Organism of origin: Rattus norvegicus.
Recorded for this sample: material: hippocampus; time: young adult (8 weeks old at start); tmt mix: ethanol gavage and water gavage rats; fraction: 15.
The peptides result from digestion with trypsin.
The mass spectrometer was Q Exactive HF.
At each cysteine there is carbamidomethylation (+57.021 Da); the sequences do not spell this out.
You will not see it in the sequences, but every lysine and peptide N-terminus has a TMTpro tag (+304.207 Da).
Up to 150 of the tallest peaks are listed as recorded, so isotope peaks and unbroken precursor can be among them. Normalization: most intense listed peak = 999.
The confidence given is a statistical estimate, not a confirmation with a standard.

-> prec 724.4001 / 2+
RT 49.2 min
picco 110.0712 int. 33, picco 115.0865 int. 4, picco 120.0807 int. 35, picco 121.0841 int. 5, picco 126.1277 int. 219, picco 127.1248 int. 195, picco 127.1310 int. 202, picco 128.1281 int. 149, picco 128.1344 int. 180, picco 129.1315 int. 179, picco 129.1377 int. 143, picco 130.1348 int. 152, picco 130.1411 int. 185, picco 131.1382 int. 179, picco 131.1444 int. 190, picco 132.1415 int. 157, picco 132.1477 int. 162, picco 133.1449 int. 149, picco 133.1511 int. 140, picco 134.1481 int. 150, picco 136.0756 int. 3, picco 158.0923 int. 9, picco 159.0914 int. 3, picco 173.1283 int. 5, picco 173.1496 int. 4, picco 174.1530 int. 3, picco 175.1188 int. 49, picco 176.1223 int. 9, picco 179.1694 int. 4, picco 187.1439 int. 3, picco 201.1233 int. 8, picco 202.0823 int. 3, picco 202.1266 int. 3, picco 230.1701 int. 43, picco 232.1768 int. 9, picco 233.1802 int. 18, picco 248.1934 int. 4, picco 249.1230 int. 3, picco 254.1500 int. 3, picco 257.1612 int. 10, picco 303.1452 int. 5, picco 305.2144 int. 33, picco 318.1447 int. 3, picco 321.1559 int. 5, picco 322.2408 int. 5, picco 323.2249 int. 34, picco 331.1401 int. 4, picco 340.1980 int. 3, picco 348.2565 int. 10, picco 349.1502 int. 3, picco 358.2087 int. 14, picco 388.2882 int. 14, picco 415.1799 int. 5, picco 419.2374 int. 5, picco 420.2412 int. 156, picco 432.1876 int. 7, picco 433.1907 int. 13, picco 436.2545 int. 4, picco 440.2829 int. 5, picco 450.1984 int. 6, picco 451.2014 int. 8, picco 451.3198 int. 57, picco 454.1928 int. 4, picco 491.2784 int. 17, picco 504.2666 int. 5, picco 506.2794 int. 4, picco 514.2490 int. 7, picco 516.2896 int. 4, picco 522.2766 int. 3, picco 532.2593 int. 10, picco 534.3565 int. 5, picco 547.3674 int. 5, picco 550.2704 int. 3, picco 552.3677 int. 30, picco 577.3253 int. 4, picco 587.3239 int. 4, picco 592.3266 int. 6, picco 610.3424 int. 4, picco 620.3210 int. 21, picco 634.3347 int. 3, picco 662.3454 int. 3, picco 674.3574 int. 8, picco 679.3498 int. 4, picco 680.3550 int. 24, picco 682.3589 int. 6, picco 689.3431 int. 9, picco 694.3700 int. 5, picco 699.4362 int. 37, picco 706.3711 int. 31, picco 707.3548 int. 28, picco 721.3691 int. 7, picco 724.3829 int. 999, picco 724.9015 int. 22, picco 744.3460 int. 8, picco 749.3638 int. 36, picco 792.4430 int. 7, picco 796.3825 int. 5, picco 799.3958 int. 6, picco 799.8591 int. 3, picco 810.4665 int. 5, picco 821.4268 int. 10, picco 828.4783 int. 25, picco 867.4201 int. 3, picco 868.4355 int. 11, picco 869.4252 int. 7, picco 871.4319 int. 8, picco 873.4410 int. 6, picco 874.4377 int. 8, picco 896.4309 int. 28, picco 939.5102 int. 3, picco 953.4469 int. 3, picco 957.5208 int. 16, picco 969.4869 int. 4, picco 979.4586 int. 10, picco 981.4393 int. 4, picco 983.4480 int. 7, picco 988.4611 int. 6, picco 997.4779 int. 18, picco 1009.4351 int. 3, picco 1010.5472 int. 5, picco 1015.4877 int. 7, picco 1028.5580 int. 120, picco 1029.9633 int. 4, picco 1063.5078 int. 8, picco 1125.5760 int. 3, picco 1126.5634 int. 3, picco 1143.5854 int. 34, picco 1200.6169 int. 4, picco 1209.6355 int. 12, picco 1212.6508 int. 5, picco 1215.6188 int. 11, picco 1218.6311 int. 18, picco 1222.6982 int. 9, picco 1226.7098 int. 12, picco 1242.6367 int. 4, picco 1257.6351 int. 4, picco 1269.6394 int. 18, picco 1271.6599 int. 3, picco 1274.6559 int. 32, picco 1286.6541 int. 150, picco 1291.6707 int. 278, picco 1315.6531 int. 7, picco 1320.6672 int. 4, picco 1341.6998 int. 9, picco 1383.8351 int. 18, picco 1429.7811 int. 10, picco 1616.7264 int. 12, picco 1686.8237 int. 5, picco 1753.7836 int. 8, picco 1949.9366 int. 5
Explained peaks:
  451.3198 y1 +K
  552.3677 y2 +T
  699.4362 y3 +F
  828.4783 y4 +E
  957.5208 y5 +E
  1028.5580 y6 +A
  420.2412 b1 +N(+0.98)
  491.2784 b2 +A
  620.3210 b3 +E
  749.3638 b4 +E
  896.4309 b5 +F
  997.4779 b6 +T
  534.3565 y2-18
  810.4665 y4-18
  939.5102 y5-18
  1010.5472 y6-18
  592.3266 a3
  721.3691 a4
  868.4355 a5
  969.4869 a6
  120.0807 imm(F)
  305.2144 intact tag
  126.1277 tag reporter
  127.1248 tag reporter
  127.1310 tag reporter
  128.1281 tag reporter
  128.1344 tag reporter
  129.1315 tag reporter
  129.1377 tag reporter
  130.1348 tag reporter
  130.1411 tag reporter
  131.1382 tag reporter
  131.1444 tag reporter
  132.1415 tag reporter
  132.1477 tag reporter
  133.1449 tag reporter
  133.1511 tag reporter
  134.1481 tag reporter
  121.0841 imm(F)+i
Candidate peptides:
* N(+0.98)AEEFTK, probability 0.99
Formula: C52[13C]14H104N10[15N]4O21; Theoretical neutral mass: 1446.7852 Da; Precursor error: +0.3 ppm; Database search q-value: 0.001; Protein match: Ubiquitin-conjugating enzyme E2L 3 (Ube2l3, A0ABK0LLL1); Position in protein: 151-157; Species: Rattus norvegicus; Observed mass: 1446.786 Da; Order taken from the database: none